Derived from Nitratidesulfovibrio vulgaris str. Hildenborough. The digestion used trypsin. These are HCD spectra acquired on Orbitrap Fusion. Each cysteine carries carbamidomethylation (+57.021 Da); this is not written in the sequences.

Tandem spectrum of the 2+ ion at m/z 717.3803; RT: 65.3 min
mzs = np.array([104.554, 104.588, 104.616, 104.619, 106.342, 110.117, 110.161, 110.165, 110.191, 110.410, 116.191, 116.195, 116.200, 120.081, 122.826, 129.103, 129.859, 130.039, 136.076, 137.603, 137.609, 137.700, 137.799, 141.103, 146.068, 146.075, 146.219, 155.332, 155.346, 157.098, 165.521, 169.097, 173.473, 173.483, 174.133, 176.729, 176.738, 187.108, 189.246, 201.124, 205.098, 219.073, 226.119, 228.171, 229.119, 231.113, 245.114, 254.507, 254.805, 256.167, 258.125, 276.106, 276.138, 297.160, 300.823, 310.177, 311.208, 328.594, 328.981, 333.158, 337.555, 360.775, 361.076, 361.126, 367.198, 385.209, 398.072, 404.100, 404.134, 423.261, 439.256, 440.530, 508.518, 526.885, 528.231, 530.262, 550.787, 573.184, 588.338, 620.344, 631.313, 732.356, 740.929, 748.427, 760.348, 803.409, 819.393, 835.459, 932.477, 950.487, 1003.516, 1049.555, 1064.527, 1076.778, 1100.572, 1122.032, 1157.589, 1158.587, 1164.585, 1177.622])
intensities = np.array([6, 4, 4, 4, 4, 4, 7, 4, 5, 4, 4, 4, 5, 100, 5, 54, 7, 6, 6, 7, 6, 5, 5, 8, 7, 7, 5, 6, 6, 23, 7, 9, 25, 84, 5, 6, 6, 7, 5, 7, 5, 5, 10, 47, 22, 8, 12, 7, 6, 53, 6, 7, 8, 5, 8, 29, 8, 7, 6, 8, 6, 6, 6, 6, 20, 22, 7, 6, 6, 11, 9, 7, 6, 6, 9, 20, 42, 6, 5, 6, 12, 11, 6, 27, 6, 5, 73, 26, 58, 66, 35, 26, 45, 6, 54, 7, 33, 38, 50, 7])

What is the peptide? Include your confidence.
GVIDVDSPDIIYK
Probability: 0.99

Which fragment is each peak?
y8 at 950.487; y8-H2O at 932.477; a2 at 129.103; y10 at 1164.585; y2 at 310.177; y6 at 748.427; y7 at 835.459; y9 at 1049.555; b2 at 157.098; b4 at 385.209; b4-H2O at 367.198; y3 at 423.261; PDII internal at 439.256; Imm-Y at 136.076
Probable co-eluting peptide: GAFGPALSTTYGYK, 2+, precursor 716.86. Ions: b3 at 276.138; b4 at 333.158; y4 at 530.262; y5 at 631.313; y6 at 732.356; y7 at 819.393; y9 at 1003.516; y10 at 1100.572; y11 at 1157.589